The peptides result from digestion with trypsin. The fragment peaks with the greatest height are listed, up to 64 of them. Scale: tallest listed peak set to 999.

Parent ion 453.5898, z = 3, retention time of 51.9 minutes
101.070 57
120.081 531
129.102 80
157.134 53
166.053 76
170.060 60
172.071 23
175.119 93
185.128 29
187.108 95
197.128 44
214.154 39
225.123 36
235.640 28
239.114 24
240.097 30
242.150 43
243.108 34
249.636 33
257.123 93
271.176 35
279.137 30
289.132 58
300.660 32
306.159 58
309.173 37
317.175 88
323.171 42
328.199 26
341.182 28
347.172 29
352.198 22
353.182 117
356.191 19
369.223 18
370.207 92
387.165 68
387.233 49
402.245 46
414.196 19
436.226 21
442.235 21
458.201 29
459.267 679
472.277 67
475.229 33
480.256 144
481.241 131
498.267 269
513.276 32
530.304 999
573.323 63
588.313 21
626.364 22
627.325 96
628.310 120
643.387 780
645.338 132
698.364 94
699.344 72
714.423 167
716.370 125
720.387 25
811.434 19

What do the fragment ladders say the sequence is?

The precursor m/z of 453.5898 at charge 3+ translates to a neutral mass of 1357.748 Da.

The y-ion series, read from the C-terminus, with a start of 19.018 (water plus a proton):
y1 175.119: +156.101 = R
y3 402.245: +227.126 = a gap consistent with A + R, or L/I + N, or Q + V
y4 459.267: +57.022 = G
y5 530.304: +71.037 = A
y6 643.387: +113.083 = L/I
y7 714.423: +71.036 = A
From the final y ion to the whole peptide (MH+): 644.33 = a gap (residues unknown)

b series from the N-terminal end, starting value H+ (1.007):
b2 242.150: +241.143 = a gap consistent with L/I + Q
b3 370.207: +128.057 = Q
b4 498.267: +128.060 = Q
b5 645.338: +147.071 = F
b6 716.370: +71.032 = A

From these steps alone: {241.143}QQFALAG{227.126}R. I and L are not distinguished.

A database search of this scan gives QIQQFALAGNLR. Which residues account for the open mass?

241.143: QI, 241.143 by calculation
227.126: NL, 227.127 by calculation
The peptide's calculated mass is 1357.747 Da.

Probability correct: 0.99
Marked peaks: y5 (530.304), y6 (643.387), y4 (459.267), imm F (120.081), b4 (498.267), y7 (714.423), b4-18 (480.256), b5 (645.338), b4-17 (481.241), b6 (716.370), b5-17 (628.310), b3-17 (353.182), b5-18 (627.325), b6-18 (698.364), internal QQ (257.123), y1 (175.119), b3 (370.207), b6-17 (699.344), a1 (101.070), internal AL-28 (157.134), y3 (402.245), b2 (242.150), a2 (214.154), b2-17 (225.123), y2-17 (271.176), internal AGN (243.108), internal QQFA (475.229), y5-17 (513.276), internal AL (185.128), internal QFA (347.172), internal GN (172.071), b3-18 (352.198), y6-17 (626.364), y4-17 (442.235), internal LAGN (356.191)